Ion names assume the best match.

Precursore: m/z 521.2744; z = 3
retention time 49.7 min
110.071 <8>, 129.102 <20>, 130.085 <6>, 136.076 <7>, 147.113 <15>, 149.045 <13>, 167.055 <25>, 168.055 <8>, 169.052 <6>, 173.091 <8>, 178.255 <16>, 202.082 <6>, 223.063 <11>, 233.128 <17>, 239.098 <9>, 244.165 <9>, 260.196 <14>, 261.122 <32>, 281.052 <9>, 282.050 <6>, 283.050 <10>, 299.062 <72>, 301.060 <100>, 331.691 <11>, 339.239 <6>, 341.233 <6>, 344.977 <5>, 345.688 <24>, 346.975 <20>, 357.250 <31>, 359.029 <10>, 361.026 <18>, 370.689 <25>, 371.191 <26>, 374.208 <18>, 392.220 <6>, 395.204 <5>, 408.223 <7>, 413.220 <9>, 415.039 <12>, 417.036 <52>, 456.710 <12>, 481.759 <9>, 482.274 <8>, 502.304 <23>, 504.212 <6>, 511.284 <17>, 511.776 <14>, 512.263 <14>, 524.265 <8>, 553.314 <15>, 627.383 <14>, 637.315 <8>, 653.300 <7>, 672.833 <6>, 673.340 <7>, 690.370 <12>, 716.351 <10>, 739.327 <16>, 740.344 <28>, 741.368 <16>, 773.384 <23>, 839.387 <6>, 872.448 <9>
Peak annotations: 110.071 is Imm-H; 129.102 is y1-18; 130.085 is y1-17; 147.113 is y1; 233.128 is b4-17^2; 345.688 is b6^2; 482.274 is b4; 553.314 is b5; 637.315 is b12^2; 672.833 is b13^2; 673.340 is b6-17; 690.370 is b6; 716.351 is y7; 773.384 is y8; 872.448 is y9
Top candidate: RPLDAHVGPSENAAK
Reliability: 0.99
Competing matches: none found
Mods: none | Precursor mass error: +0.3 ppm | Share of listed intensity explained: 19% | Cleavages seen: 8 of 14 | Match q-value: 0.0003

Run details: Recorded for this sample: organism: Saccharomyces cerevisiae. Peptides were generated by digestion with trypsin. Fragmentation by HCD.